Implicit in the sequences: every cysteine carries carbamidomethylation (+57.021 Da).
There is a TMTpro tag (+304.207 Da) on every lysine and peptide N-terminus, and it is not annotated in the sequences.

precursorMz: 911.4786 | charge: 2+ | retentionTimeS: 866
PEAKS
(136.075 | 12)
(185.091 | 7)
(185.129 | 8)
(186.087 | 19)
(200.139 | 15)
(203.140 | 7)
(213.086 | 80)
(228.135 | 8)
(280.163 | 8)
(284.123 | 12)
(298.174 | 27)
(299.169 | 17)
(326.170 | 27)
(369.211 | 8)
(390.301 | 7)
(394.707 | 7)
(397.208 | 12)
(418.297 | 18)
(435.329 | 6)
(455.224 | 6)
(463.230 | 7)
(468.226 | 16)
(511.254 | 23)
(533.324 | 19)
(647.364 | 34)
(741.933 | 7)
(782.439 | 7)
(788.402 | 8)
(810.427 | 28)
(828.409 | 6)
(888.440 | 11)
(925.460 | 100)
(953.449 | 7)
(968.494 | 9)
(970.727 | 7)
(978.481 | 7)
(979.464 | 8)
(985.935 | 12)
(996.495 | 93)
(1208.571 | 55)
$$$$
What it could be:
1. LDNYDAPDIANIAI (0.99)
Chemical formula: C75[13C]7H129N17[15N]2O27; Calculated monoisotopic mass: 1820.9481 Da; Precursor error: -3.0 ppm; Explained intensity: 79%; Bonds covered: 8 of 13; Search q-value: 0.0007; From protein: Clathrin heavy chain 1 (CLTC, Q00610); Position in protein: 1047-1060; Neutral mass: 1820.943 Da; Termini: one end was not made by the enzyme; Residues whose order the peaks leave open: P7-D8, I9-I12, A13-I14
Interpreted peaks:
- y2 +AI, 203.140
- b1 +L, 418.297
- b2 +D, 533.324
- b3 +N, 647.364
- b4 +Y, 810.427
- b5 +D, 925.460
- b6 +A, 996.495
- b8 +PD, 1208.571
- y2-H2O, 185.129
- b6-H2O, 978.481
- b6-NH3, 979.464
- a1, 390.301
- a4, 782.439
- a6, 968.494
- internal PD-CO, 185.091
- internal AN, 186.087
- internal NI-CO, 200.139
- internal PD, 213.086
- internal NI, 228.135
- internal DAP, 284.123
- internal IAN, 299.169
- internal PDI, 326.170
- internal APDI, 397.208
- imm(Y), 136.075

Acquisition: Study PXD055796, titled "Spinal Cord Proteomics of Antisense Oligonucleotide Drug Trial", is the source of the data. The sample was prepared from Homo sapiens. The sample: run type: fraction series; material: spinal cord tissue; extract: high-pH reversed-phase peptide fraction; fraction: 62. Peptides were generated by digestion with trypsin. Data were collected with HCD fragmentation on Orbitrap Astral.